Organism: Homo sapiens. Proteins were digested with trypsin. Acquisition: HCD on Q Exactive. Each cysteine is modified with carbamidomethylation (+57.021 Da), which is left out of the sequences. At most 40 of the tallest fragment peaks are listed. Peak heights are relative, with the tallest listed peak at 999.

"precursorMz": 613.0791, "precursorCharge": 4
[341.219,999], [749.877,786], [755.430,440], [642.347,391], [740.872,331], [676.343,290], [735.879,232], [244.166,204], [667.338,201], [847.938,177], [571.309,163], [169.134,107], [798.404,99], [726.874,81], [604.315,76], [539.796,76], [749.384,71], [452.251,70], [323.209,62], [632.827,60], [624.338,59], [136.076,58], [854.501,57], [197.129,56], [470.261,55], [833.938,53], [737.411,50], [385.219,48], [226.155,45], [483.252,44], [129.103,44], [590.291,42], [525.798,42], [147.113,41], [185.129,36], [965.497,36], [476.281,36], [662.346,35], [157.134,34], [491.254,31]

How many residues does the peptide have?
21 amino acid residues.

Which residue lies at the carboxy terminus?
Lysine (K).

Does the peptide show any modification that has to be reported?
Yes. Mods: deamidation on Q5.

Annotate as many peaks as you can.
- 341.219: y3
- 749.877: b12++
- 755.430: y7
- 740.872: b12-H2O++
- 676.343: b11++
- 244.166: y2
- 667.338: b11-H2O++
- 847.938: b14++
- 571.309: y5
- 169.134: int PV-CO
- 798.404: b13++
- 604.315: b9++
- 539.796: b8++
- 452.251: y4-H2O
- 323.209: y3-H2O
- 632.827: b10++
- 854.501: y8
- 197.129: int PV
- 470.261: y4
- 385.219: b3
- 226.155: y2-H2O
- 483.252: b7++
- 129.103: y1-H2O
- 147.113: y1
- 185.129: int LA
- 965.497: b7
- 476.281: y9++
- 157.134: int LA-CO

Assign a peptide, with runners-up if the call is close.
{"LRDKQ[Deamidated]WHLEGSFPVLATEPPK": "90%"}